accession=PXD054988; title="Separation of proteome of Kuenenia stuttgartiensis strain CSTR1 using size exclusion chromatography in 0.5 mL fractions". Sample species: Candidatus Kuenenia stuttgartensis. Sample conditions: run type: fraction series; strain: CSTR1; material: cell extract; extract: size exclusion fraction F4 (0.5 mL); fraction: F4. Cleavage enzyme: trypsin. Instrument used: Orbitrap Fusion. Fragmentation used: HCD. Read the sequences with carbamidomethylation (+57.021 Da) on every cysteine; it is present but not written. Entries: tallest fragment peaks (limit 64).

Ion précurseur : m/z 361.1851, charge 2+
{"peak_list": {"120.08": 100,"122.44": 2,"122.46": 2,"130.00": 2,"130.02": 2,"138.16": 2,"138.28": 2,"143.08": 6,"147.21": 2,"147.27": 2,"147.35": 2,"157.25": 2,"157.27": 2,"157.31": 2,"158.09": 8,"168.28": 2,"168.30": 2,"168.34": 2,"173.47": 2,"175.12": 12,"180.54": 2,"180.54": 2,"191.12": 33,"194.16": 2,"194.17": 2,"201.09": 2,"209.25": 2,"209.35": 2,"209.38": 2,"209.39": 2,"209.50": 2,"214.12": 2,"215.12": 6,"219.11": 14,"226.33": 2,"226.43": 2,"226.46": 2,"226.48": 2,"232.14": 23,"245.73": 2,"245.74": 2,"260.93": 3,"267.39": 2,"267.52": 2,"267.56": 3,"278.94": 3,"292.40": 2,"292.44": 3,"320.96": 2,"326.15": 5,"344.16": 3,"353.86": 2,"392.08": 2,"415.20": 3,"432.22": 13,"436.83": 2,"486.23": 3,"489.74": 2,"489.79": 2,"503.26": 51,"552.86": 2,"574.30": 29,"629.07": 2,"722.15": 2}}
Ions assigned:
immonium F 120.08
y5 503.26
a2 191.12
y6 574.30
y2 232.14
b2 219.11
y4 432.22
y1 175.12
y1-NH3 158.09
y2-NH3 215.12
int(AA) 143.08
y4-NH3 415.20
y3-NH3 344.16
y5-NH3 486.23
int(AAA) 214.12
int(AE) 201.09
Best match: FAAAEGR
Est. probability: 99%
Runners-up: none
PTMs: none | Formula: C31H48N10O10 | Mass error: +0.2 ppm | Explained intensity: 74% | Bond coverage: 5 of 6 | Order not shown by the fragments: A4-E5